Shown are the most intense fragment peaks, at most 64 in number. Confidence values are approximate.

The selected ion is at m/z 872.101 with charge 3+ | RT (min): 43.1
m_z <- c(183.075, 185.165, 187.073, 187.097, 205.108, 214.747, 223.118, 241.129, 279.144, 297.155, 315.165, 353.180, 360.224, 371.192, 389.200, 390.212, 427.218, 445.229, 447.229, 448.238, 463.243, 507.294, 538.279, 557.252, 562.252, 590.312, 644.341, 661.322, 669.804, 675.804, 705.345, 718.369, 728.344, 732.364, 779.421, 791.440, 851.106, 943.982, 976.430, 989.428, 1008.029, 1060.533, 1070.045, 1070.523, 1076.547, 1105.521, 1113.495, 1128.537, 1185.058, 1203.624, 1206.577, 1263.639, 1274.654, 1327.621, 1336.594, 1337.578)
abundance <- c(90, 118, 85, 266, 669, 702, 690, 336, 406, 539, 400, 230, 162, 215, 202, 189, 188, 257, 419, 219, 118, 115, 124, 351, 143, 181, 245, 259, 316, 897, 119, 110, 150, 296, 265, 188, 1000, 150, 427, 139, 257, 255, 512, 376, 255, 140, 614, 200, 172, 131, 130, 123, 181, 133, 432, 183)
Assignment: SVEM[Oxidation]HKEVLEEARPGDNIGFNVK - 90%
PTMs: oxidation on M4
Theoretical neutral mass: 2613.2857 Da
Intensity explained: 15%
Bonds covered: 9 of 22
From protein: Elongation factor 1-alpha (PF3D7_1357000, Q8I0P6)
Residues: 277-299
Taxon: Plasmodium falciparum
Precursor neutral mass: 2613.281 Da
Order not fixed by the main ion series: S1-M4, E7-E11, A12-R13, P14-D16, N17-G19, V22-K23
Labelled peaks:
1008.029 → y18++
445.229 → y8-NH3++
1060.533 → y10
1076.547 → y19++
644.341 → y12++
791.440 → y7
1185.058 → b21++
360.224 → y3
728.344 → b6
943.982 → y17++
1327.621 → b11
507.294 → y4

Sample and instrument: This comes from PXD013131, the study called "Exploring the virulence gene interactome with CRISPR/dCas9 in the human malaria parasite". The material is from Plasmodium falciparum 3D7. Recorded for this sample: strain: 3D7. Proteolysis was carried out with trypsin. The spectra come from Q Exactive HF-X, and fragmentation was by HCD.